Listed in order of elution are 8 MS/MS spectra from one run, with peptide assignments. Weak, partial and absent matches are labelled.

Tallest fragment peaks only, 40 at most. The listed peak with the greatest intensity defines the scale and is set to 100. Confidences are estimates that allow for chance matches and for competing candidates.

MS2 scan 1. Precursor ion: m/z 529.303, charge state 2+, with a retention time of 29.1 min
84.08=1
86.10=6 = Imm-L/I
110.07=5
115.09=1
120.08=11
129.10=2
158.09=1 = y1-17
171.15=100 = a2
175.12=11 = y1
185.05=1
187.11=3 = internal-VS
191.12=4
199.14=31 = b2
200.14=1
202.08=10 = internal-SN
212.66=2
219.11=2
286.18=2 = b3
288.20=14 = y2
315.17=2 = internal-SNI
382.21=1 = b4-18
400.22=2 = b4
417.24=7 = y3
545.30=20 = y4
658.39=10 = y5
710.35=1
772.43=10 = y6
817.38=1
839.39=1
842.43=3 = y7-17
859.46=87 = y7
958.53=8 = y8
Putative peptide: VVSNIQEIR - 99%
Intensity explained: 91%
Precursor neutral mass: 1056.591 Da

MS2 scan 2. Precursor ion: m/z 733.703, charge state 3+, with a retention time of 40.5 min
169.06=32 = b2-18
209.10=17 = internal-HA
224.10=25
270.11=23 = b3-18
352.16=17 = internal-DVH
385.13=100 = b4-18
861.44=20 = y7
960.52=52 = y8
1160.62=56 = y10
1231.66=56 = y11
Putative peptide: EGTDLTDVHASIVVERDSQK - 60%
Precursor neutral mass: 2198.087 Da

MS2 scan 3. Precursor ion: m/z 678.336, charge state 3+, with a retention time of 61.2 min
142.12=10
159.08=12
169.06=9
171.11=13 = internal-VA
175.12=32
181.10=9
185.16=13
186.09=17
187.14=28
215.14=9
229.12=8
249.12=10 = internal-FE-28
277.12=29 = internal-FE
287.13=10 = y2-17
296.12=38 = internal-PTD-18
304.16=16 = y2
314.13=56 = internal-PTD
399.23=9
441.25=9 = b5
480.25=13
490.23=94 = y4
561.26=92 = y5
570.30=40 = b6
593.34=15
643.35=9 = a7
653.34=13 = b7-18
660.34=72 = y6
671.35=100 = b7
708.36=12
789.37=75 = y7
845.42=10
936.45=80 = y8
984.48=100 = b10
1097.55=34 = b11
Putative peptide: RAAAAETPTDIFEVAGERE - 99%
Intensity explained: 81%
Precursor neutral mass: 2031.986 Da

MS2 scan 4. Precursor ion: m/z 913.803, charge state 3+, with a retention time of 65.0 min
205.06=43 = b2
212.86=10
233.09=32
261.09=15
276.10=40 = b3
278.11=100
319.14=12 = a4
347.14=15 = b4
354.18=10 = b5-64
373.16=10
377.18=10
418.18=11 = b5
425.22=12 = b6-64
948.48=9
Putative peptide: GM[Oxidation]AAAAADHVAALDRPVSALYASPLER - 60%
Precursor neutral mass: 2738.387 Da

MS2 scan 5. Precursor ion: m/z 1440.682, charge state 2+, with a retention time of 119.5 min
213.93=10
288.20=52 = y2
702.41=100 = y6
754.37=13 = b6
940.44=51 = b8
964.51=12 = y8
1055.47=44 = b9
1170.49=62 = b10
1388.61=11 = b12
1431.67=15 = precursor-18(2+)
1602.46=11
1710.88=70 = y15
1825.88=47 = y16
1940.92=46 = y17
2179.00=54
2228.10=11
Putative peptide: ERELPEADDDFAQIASEFDTIAELR - 90%
Intensity explained: 86%
Precursor neutral mass: 2879.349 Da

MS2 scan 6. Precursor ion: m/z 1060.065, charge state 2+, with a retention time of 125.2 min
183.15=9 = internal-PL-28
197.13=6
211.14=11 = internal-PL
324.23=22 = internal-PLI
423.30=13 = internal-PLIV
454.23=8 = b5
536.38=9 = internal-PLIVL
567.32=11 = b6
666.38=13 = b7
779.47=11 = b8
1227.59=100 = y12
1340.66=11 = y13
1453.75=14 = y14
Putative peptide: GADPLIVLIPGVGMFSYGANK - 90%
Intensity explained: 97%
Precursor neutral mass: 2118.115 Da

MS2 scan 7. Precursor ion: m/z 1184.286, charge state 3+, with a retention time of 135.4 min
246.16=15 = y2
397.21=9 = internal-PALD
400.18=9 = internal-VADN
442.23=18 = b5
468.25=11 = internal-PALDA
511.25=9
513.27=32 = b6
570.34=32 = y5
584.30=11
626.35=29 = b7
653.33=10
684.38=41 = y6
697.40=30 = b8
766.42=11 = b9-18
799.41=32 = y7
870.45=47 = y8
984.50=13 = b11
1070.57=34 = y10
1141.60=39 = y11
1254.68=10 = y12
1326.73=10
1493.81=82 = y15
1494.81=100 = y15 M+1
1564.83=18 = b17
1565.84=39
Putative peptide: AALDAALASAEPALDALSATYAPAALATVADNPVQAR - 90%
Intensity explained: 89%
Precursor neutral mass: 3549.836 Da

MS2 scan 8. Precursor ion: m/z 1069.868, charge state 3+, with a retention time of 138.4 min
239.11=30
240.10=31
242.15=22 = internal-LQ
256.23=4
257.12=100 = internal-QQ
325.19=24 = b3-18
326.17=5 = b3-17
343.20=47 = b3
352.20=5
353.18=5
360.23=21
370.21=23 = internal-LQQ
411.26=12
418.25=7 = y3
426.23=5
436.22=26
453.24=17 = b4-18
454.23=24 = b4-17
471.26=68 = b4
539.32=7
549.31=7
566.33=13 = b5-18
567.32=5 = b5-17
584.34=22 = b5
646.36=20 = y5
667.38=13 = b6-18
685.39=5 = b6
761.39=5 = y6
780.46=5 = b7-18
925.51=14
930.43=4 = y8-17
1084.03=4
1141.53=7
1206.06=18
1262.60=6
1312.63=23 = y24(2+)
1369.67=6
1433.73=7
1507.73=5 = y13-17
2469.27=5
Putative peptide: TLQQITIEDAAAADEIFSVLMGEDVESRR - 90%
Intensity explained: 67%
Precursor neutral mass: 3206.582 Da

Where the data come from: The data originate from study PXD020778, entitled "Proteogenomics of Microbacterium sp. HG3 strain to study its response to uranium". Sampled organism(s): Microbacterium sp. Experimental condition: strain: HG3. Proteins were subjected to digestion with trypsin. These spectra were measured on Q Exactive HF.